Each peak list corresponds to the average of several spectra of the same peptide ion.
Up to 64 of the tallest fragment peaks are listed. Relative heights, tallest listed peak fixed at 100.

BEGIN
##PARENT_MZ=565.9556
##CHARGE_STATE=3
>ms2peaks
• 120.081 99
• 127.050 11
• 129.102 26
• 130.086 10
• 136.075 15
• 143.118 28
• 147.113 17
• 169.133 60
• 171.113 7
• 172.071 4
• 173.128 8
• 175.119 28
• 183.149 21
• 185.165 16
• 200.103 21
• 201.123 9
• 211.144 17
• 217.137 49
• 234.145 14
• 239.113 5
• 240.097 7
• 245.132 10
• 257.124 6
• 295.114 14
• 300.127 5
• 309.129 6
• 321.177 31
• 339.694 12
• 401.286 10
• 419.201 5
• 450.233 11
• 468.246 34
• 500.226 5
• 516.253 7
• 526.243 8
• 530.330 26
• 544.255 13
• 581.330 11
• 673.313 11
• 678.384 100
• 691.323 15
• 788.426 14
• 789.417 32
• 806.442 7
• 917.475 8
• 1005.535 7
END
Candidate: LMGGGAGFAQQPLFSSK
Reliability: 0.99
Chemical formula: C76H118N20O22S
Monoisotopic mass: 1694.8450 Da
Protein match: UPF0441 protein YgiB (ygiB, P0ADT2)
Protein's organism: Escherichia coli
Stretches of unproven order: L1-M2, G3-G7, A9-Q10
Peak assignments:
m/z 120.081: imm F
m/z 129.102: y(1)-H2O
m/z 130.086: y(1)-NH3
m/z 147.113: y(1)
m/z 172.071: int GGG
m/z 183.149: int PL-CO
m/z 200.103: int AQ
m/z 211.144: int PL
m/z 217.137: a(2)
m/z 234.145: y(2)
m/z 245.132: b(2)
m/z 257.124: int QQ
m/z 321.177: y(3)
m/z 339.694: y(6)++
m/z 450.233: y(4)-H2O
m/z 468.246: y(4)
m/z 516.253: a(7)
m/z 526.243: b(7)-H2O
m/z 544.255: b(7)
m/z 581.330: y(5)
m/z 673.313: b(8)-H2O
m/z 678.384: y(6)
m/z 691.323: b(8)
m/z 788.426: y(7)-H2O
m/z 789.417: y(7)-NH3
m/z 806.442: y(7)
m/z 917.475: y(8)-NH3
m/z 1005.535: y(9)

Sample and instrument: The sample comes from Escherichia coli. MS2 fragmentation method: HCD.